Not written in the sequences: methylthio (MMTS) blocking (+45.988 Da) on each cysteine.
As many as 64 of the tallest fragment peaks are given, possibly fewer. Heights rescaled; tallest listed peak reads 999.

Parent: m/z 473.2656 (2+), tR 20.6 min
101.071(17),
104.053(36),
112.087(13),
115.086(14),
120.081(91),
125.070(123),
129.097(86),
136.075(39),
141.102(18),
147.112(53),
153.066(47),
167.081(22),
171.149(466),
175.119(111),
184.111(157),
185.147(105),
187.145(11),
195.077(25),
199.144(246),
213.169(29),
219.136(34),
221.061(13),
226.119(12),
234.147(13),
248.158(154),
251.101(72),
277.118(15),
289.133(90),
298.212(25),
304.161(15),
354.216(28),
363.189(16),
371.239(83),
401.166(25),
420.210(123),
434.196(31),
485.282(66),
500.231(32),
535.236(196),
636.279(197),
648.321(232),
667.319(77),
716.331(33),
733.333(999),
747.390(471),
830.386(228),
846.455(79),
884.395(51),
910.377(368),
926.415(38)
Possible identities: {"VVVLDGDTK": "secure, 99%"}
Modifications: none
Chemical formula: C41H72N10O15
Calculated mass: 944.5179 Da
Intensity explained: 38%
Bonds covered: 8 of 8
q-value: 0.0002
Neutral mass: 944.517 Da
Residues whose order the peaks leave open: none
Ions assigned:
147.112 → y1
248.158 → y2
363.189 → y3
420.210 → y4
535.236 → y5
648.321 → y6
747.390 → y7
846.455 → y8
199.144 → b2
298.212 → b3
171.149 → a2
401.166 → internal LDGD

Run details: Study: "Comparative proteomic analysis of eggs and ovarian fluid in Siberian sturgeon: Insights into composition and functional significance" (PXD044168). The sample is from Acipenser baerii. Protease for the digest: trypsin. Spectra were acquired on Orbitrap Exploris 480.